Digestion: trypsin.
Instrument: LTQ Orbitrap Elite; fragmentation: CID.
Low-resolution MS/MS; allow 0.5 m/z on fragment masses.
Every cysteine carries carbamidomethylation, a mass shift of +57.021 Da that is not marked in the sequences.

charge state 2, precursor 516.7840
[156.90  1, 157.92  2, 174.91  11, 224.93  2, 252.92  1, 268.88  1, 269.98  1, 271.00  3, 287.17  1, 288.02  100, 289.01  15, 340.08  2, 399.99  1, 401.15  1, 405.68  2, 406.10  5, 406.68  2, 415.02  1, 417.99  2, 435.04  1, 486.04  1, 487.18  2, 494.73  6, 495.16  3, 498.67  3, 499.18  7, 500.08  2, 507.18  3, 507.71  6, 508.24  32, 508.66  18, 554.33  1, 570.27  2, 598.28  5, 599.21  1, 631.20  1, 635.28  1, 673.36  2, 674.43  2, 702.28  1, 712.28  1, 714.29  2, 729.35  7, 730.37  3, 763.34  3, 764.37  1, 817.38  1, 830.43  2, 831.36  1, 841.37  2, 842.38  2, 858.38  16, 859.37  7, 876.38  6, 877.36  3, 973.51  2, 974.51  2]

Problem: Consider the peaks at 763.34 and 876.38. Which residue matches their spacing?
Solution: Spacing 113.04 -> leucine or isoleucine (L/I), residue mass 113.08.

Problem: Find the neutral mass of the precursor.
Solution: The value is 1031.553 Da, the product of (m/z − 1.00728) and 2.

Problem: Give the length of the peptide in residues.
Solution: The peptide is 8 residues long.

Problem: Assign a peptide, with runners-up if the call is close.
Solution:
- RLQTVMER	99%

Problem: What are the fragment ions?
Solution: 174.91: y(1), 499.18: b(4), 500.08: b(4) iso1, 507.71: precursor-H2O^2, 508.66: precursor-NH3^2, 598.28: b(5), 599.21: b(5) iso1, 729.35: b(6), 730.37: b(6) iso1, 763.34: y(6), 764.37: y(6) iso1, 841.37: b(7)-NH3, 858.38: b(7), 876.38: y(7), 877.36: y(7) iso1

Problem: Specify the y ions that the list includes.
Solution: y1, y6 and y7.

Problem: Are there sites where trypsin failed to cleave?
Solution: Missed cleavages: 1; C-terminal to R1.